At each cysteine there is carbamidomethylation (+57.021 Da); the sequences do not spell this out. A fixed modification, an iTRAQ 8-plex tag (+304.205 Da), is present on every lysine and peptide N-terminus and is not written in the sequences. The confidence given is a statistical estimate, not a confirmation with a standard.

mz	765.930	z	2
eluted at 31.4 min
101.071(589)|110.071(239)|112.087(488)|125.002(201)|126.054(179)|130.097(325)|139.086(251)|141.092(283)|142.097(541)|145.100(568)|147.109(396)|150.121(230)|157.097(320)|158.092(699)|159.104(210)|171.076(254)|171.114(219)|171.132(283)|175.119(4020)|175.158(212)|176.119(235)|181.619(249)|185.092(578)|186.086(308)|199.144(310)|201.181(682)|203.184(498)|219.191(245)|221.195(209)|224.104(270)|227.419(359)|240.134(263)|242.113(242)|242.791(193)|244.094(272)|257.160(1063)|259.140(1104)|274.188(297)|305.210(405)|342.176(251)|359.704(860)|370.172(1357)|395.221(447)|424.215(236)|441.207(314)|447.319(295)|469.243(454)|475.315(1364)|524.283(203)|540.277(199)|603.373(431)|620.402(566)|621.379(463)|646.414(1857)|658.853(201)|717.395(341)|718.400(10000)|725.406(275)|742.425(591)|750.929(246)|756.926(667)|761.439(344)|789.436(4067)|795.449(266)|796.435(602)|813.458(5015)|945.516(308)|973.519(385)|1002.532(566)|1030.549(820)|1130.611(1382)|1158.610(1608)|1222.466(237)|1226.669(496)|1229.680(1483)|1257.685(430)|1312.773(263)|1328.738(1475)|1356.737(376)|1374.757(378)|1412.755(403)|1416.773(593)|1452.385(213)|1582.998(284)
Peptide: unknown
Neutral mass: 1529.845 Da

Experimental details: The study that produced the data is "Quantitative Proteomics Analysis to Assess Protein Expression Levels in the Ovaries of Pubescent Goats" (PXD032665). The sample analysed here came from Capra hircus. Sample details: strain: Anhui white goat; material: ovary; itraq mix: prepubertal and pubertal ovaries. The digesting enzyme was trypsin. The measurements were made on Q Exactive HF.